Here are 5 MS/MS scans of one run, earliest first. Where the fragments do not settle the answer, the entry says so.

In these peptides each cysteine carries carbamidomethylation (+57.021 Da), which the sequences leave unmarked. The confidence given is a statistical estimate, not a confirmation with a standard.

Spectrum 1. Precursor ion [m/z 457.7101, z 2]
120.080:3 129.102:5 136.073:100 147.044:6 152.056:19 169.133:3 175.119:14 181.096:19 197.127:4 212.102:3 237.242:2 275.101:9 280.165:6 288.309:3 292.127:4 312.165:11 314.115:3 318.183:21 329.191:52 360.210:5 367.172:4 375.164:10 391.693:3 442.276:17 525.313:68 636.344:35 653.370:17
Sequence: YQT(ph)LPGR [0.90]
Modified residues: phosphorylation on T3; Cleavages seen: 4 of 6; Protein's organism: Homo sapiens; Stretches of unproven order: Y1-Q2, P5-G6
Peak assignments: 136.073 is Imm-Y; 175.119 is y1; 275.101 is b2-NH3; 292.127 is b2; 312.165 is y3-NH3; 329.191 is y3; 367.172 is y6-H2O²⁺; 375.164 is b3-H3PO4; 442.276 is y4; 525.313 is y5-H3PO4; 653.370 is y6-H3PO4

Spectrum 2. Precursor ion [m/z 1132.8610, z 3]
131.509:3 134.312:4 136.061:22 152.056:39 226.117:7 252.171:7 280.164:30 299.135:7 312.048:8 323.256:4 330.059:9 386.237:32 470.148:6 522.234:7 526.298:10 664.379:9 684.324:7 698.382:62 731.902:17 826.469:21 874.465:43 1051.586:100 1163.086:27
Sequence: unknown

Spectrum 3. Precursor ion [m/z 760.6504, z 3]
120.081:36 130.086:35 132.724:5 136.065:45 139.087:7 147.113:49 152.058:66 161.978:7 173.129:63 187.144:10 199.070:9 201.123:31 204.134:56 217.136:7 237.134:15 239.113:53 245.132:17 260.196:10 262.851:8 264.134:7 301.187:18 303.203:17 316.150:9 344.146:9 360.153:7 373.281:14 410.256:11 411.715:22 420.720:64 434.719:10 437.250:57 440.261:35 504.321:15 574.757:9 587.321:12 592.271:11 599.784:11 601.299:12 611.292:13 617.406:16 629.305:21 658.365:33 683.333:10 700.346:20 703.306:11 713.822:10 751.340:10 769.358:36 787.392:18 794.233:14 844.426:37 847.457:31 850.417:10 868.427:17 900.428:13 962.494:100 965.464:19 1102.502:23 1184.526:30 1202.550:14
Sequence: HTFSGVAS(ph)VES(ph)SSGEAFHVGK [0.45] / HTFSGVAS(ph)VESS(ph)SGEAFHVGK [0.20] / HTFSGVAS(ph)VESSS(ph)GEAFHVGK [0.10] / HTFSGVASVES(ph)S(ph)SGEAFHVGK [0.10] / something unlisted [0.15]
Too few site-determining ions to place the modification firmly.
Protein's organism: Bos taurus
Peak assignments (best match): 120.081 is Imm-F; 130.086 is y1-NH3; 147.113 is y1; 204.134 is y2; 239.113 is b2; 303.203 is y3; 434.719 is b9-H3PO4²⁺; 440.261 is y4; 611.292 is b6-H2O; 629.305 is b6; 658.365 is y6; 700.346 is b7; 769.358 is b8-H3PO4; 844.426 is y8; 868.427 is b9-H3PO4

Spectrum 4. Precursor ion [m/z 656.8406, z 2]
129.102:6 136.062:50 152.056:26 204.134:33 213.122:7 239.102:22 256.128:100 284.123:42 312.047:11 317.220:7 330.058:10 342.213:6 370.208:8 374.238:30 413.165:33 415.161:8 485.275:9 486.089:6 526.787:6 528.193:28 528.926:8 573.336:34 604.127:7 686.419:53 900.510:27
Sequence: no reliable match

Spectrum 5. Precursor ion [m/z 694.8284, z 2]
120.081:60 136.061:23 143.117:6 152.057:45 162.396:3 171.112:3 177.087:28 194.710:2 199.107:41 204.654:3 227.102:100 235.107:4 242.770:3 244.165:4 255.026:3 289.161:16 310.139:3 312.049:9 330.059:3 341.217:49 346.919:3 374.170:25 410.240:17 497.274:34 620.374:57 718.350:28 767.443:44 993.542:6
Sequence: unassigned

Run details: Organism of origin: Homo sapiens. Sample conditions: material: cancer cell line. Proteins were proteolysed with trypsin. Instrument = Q Exactive Plus.